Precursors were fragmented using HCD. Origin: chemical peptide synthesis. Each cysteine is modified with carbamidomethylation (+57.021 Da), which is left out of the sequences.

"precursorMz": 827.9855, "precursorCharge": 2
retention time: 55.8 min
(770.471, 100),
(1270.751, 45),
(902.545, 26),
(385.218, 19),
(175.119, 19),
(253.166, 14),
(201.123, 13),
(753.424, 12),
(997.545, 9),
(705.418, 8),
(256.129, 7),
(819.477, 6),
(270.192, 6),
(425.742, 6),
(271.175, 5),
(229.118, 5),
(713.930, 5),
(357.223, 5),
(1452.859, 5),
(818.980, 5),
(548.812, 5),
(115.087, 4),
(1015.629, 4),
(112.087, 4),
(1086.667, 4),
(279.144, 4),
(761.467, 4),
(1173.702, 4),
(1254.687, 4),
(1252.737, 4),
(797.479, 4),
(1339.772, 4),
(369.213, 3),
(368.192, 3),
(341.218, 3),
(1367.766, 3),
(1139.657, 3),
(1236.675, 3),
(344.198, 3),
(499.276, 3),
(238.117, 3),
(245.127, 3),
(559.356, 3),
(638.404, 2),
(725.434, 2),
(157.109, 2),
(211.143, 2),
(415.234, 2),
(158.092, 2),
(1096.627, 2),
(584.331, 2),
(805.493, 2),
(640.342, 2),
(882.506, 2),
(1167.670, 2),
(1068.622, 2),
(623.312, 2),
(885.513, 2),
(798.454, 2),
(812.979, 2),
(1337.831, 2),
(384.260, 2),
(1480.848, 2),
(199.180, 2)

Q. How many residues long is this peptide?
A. A total of 15 residues.

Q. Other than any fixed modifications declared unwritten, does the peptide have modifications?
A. The answer is no.

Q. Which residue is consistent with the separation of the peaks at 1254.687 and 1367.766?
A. The distance between the peaks is 113.079, which fits the residue mass of leucine or isoleucine (L/I), 113.084.

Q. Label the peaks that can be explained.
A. 175.119 [y1], 559.356 [y5], 805.493 [y7], 902.545 [y8], 1015.629 [y9], 1086.667 [y10], 1173.702 [y11], 1270.751 [y12], 713.930 [y13 2+], 770.471 [y14 2+], 229.118 [b2], 385.218 [b3], 640.342 [b6], 753.424 [b7], 425.742 [b8 2+], 997.545 [b9], 499.276 [b9 2+], 548.812 [b10 2+], 584.331 [b11 2+], 1254.687 [b12], 1367.766 [b13], 1480.848 [b14], 157.109 [y1-H2O], 158.092 [y1-NH3], 270.192 [y2-H2O], 271.175 [y2-NH3], 384.260 [y3-NH3], 885.513 [y8-NH3], 1252.737 [y12-H2O], 705.418 [y13-NH3 2+], 761.467 [y14-H2O 2+], 368.192 [b3-NH3], 623.312 [b6-NH3], 1236.675 [b12-H2O], 201.123 [a2], 357.223 [a3], 725.434 [a7], 1339.772 [a13], 1452.859 [a14], 818.980 [precursor-H2O 2+], 819.477 [precursor-NH3 2+], 211.143 [internal LP], 238.117 [internal PSA-H2O], 245.127 [internal PF], 256.129 [internal PSA], 344.198 [internal PFV], 369.213 [internal PSAL], 415.234 [internal PFVA], 112.087 [immonium R-NH3]

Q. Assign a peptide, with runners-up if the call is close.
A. {"DLRPSALPFVASLIR": "99%"}

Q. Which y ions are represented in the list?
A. y1, y5, y7, y8, y9, y10, y11, y12, y13 and y14.

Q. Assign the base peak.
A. The ion observed at m/z 770.471 is y14 2+. It represents the last 14 residues (LRPSALPFVASLIR), charge 2+.

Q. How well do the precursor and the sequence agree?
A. The theoretical m/z is 827.9856, which gives an error of -0.1 ppm.